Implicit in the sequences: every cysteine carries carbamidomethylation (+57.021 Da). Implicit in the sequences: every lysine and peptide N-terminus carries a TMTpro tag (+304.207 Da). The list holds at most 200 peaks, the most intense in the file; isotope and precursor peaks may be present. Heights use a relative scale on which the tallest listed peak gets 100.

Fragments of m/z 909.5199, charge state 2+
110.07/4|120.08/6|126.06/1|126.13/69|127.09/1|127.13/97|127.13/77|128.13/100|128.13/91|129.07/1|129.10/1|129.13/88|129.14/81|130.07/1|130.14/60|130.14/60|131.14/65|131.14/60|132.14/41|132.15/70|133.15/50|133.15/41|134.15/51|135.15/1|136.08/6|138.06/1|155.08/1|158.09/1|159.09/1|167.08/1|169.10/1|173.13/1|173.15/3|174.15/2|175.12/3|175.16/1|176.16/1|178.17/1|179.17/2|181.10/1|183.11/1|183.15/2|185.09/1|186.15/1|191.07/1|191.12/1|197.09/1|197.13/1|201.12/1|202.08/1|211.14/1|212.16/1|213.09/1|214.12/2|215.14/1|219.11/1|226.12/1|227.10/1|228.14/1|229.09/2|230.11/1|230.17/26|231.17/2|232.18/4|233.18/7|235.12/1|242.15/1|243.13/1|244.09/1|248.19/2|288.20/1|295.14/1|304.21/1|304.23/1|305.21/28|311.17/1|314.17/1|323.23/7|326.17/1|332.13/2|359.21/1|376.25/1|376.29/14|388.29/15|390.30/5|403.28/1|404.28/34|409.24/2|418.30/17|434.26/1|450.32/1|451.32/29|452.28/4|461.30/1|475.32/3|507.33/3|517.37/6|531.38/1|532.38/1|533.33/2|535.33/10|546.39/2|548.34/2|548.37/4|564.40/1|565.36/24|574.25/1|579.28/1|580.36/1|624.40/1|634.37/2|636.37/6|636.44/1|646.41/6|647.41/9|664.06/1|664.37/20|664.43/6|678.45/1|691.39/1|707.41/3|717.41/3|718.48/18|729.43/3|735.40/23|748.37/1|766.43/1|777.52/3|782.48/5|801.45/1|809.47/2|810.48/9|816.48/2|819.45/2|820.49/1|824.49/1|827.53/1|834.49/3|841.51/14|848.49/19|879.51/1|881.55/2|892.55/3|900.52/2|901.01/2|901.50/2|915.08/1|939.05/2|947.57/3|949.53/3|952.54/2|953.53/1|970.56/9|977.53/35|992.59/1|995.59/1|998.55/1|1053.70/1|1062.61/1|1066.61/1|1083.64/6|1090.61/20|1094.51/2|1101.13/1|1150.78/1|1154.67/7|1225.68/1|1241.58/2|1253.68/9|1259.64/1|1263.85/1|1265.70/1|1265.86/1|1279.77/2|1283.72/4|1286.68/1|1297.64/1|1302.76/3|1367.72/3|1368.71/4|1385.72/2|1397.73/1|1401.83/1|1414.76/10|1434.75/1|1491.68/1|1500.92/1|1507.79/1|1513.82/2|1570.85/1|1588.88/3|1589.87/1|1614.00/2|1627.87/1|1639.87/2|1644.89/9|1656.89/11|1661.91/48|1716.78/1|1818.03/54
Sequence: VMEALELYNK (0.99)
Molecular formula: C70[13C]14H138N14[15N]4O23S
Calculated monoisotopic mass: 1817.0254 Da
Error: -0.1 ppm
Matched intensity: 80%
Cleavages seen: 9 of 9
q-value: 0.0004
From protein: Signal transducing adapter molecule 2 (LOC103052978, A0A9F2KVP6)
Position in protein: 149-158
Stretches of unproven order: none
Peak annotations:
128.13 reporter
127.13 reporter
128.13 reporter
129.13 reporter
129.14 reporter
127.13 reporter
132.15 reporter
126.13 reporter
131.14 reporter
131.14 reporter
130.14 reporter
130.14 reporter
1818.03 precursor
134.15 reporter
133.15 reporter
132.14 reporter
133.15 reporter
977.53 b6
404.28 b1
451.32 y1
305.21 cleaved tag
565.36 y2
735.40 b4
664.37 b3
1090.61 b7
848.49 b5
841.51 y4
376.29 a1
535.33 b2
1414.76 y9
970.56 y5
1253.68 b8
1154.67 y7
636.37 a3
1083.64 y6
136.08 imm Y
1283.72 y8
707.41 a4
949.53 a6
1367.72 b9
507.33 a2
900.52 precursor-H2O++
548.34 y2-NH3
332.13 int MEA
952.54 y5-H2O
820.49 a5
243.13 int LE
1062.61 a7
314.17 int EAL
1265.70 y8-H2O
953.53 y5-NH3
824.49 y4-NH3
1225.68 a8
1066.61 y6-NH3
215.14 int LE-CO
1397.73 y9-NH3
135.15 reporter

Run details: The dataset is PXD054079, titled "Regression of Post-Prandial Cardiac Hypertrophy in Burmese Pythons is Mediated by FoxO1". Source organism: Python bivittatus. Experimental condition: material: heart ventricle tissue; mixed: pooled feeding timepoints (TMT multiplex). Proteolysis was carried out with trypsin. Run on Q Exactive HF-X. These are deconvoluted peaks, so an ion of higher charge, the precursor included, can appear at its 1+ m/z.